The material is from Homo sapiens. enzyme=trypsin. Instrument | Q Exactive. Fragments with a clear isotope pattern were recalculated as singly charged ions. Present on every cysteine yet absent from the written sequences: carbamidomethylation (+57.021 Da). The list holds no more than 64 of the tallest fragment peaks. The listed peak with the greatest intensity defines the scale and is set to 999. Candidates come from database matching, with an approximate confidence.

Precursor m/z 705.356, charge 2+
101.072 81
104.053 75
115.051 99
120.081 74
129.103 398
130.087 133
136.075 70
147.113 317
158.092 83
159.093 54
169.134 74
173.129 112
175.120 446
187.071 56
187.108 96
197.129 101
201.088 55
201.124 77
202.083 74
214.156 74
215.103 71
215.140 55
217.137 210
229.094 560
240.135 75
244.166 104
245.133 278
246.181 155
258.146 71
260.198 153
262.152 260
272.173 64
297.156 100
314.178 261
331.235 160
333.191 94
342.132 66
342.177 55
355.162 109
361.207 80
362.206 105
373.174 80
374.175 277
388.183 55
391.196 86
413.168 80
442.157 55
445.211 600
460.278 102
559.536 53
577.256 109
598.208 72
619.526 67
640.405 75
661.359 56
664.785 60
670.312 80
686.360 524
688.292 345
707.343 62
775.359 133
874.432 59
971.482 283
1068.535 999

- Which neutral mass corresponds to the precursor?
  1408.697 Da, the result of (m/z minus 1.00728) times 2.

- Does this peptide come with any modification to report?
  No modification to report.

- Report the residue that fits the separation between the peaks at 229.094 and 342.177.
  The step is 113.083; leucine or isoleucine (L/I) has residue mass 113.084 and matches it.

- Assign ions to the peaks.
  y1 +K 147.113, y4 +SGA 362.206, y8 775.359, y8²⁺ 388.183, y9 +V 874.432, y10 +P 971.482, y11 +P 1068.535, b2 +GG 115.051, b3 +N 229.094, b4 +L 342.177, y1-H2O 129.103, y1-NH3 130.087, y2-NH3 201.124, y3-NH3 258.146, y7-H2O 670.312

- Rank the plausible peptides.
  GGNLPPVSPNDSGAK [confident]

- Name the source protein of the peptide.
  Protein TASOR (TASOR, Q9UK61), residues 1096 to 1110.

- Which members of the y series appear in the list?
  y1, y4, y8, y9, y10 and y11.

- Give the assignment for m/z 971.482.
  The peak at m/z 971.482 is assigned to y10, which represents the last 10 residues (PVSPNDSGAK), charge 1+.